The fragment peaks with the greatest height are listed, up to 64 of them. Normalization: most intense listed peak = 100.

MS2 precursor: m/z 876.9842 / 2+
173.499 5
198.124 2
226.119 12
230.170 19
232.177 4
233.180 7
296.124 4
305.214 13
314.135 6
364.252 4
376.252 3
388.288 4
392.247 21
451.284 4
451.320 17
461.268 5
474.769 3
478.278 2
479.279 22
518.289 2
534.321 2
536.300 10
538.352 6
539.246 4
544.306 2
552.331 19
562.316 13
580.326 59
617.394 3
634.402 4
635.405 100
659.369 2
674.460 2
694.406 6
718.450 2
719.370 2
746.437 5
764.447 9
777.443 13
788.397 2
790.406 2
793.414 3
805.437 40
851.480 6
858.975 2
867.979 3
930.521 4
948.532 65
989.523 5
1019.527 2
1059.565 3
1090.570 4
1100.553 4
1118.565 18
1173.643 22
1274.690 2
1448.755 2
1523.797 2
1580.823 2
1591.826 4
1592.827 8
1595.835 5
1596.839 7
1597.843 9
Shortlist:
1. [TMTpro]-SSTPQPSEPSK[TMTpro]	99%
Modified residues: a TMTpro tag on the N-terminus and a TMTpro tag on K11
Formula: C63[13C]14H127N15[15N]4O26
Theoretical neutral mass: 1751.9551 Da
Precursor mass error: -0.7 ppm
Explained intensity: 81%
Observed mass: 1751.954 Da
Residues whose order the peaks leave open: P4-Q5
Assignments: 451.320 = y1, 538.352 = y2, 635.405 = y3, 764.447 = y4, 851.480 = y5, 948.532 = y6, 474.769 = y6++, 1173.643 = y8, 1274.690 = y9, 392.247 = b1, 479.279 = b2, 580.326 = b3, 805.437 = b5, 989.523 = b7, 1118.565 = b8, 617.394 = y3-H2O, 746.437 = y4-H2O, 930.521 = y6-H2O, 1059.565 = y7-NH3, 461.268 = b2-H2O, 562.316 = b3-H2O, 659.369 = b4-H2O, 1100.553 = b8-H2O, 364.252 = a1, 451.284 = a2, 552.331 = a3, 777.443 = a5, 1090.570 = a8, 867.979 = parent-H2O++, 198.124 = PQ-CO internal, 226.119 = PQ internal, 296.124 = PSE-H2O internal, 314.135 = PSE internal, 539.246 = PQPSE internal, 305.214 = cleaved tag

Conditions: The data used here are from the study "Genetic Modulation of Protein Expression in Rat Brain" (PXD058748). Species: Rattus norvegicus. Sample conditions: material: whole brain. Digested with trypsin. Data were collected with HCD fragmentation on Orbitrap Fusion.